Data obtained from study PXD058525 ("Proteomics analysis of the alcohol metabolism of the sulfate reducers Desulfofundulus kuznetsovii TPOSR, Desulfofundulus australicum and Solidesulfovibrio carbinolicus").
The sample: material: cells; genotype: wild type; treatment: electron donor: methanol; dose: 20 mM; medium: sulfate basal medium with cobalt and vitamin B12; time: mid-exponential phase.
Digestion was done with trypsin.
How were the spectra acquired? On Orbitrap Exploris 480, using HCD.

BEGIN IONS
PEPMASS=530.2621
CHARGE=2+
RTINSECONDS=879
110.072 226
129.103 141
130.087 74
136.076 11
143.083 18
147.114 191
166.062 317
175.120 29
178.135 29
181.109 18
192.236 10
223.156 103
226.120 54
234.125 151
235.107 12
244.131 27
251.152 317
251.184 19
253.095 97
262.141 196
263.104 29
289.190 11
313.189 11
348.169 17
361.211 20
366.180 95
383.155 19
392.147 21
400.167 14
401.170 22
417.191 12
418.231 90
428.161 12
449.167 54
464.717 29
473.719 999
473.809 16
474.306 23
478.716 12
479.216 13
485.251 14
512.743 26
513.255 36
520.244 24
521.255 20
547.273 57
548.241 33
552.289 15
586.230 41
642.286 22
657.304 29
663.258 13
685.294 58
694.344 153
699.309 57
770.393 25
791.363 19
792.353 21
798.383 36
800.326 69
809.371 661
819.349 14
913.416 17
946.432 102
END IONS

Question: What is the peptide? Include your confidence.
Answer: IHDFEGVDK [0.99]

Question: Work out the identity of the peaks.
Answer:
m/z 110.072: H immonium
m/z 129.103: y_1-H2O
m/z 130.087: y_1-NH3
m/z 147.114: y_1
m/z 223.156: a_2
m/z 235.107: int DF-CO
m/z 244.131: y_2-H2O
m/z 251.152: b_2
m/z 253.095: int HD
m/z 262.141: y_2
m/z 263.104: int DF
m/z 348.169: b_3-H2O
m/z 361.211: y_3
m/z 366.180: b_3
m/z 392.147: int DFE
m/z 400.167: int HDF
m/z 401.170: int EGVD
m/z 418.231: y_4
m/z 449.167: int DFEG
m/z 464.717: y_8-H2O++
m/z 473.719: y_8++
m/z 521.255: precursor-H2O++
m/z 547.273: y_5
m/z 642.286: b_5
m/z 694.344: y_6
m/z 699.309: b_6
m/z 770.393: a_7
m/z 791.363: y_7-H2O
m/z 792.353: y_7-NH3
m/z 798.383: b_7
m/z 809.371: y_7
m/z 913.416: b_8
m/z 946.432: y_8